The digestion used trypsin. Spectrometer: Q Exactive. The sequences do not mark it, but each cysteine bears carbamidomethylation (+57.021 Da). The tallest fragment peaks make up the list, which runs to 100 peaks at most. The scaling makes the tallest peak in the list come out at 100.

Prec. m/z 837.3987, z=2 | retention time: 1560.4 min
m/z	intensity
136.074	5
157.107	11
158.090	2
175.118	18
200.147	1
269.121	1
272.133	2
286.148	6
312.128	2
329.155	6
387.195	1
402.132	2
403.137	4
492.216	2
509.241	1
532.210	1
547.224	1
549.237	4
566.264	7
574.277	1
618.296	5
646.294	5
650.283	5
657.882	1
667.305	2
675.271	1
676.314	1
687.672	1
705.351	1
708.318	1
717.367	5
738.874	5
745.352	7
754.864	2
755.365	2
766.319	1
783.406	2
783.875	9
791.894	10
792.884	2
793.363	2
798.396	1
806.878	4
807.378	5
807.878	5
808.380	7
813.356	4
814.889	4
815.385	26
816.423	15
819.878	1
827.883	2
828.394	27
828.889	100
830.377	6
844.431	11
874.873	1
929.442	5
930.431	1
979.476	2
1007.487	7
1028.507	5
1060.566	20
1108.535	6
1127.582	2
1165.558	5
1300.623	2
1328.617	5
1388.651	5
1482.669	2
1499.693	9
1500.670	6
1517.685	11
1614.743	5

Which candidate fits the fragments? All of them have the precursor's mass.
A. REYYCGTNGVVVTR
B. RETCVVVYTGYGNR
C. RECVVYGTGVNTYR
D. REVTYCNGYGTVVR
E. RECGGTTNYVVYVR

It's B: RETCVVVYTGYGNR.

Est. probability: 99%
Peak annotations:
  175.118 y1
  509.241 y4
  566.264 y5
  667.305 y6
  830.377 y7
  929.442 y8
  1028.507 y9
  1127.582 y10
  1388.651 y12
  1517.685 y13
  286.148 b2
  387.195 b3
  547.224 b4
  646.294 b5
  745.352 b6
  844.431 b7
  1007.487 b8
  1108.535 b9
  1165.558 b10
  1328.617 b11
  1499.693 b13
  157.107 y1-H2O
  158.090 y1-NH3
  272.133 y2-NH3
  329.155 y3-NH3
  492.216 y4-NH3
  549.237 y5-NH3
  650.283 y6-NH3
  813.356 y7-NH3
  1500.670 y13-NH3
  269.121 b2-NH3
  574.277 b10-H2O 2+
  1482.669 b13-NH3
  618.296 a5
  717.367 a6
  1300.623 a11
  828.394 parent-H2O 2+
  828.889 parent-NH3 2+
  136.074 imm Y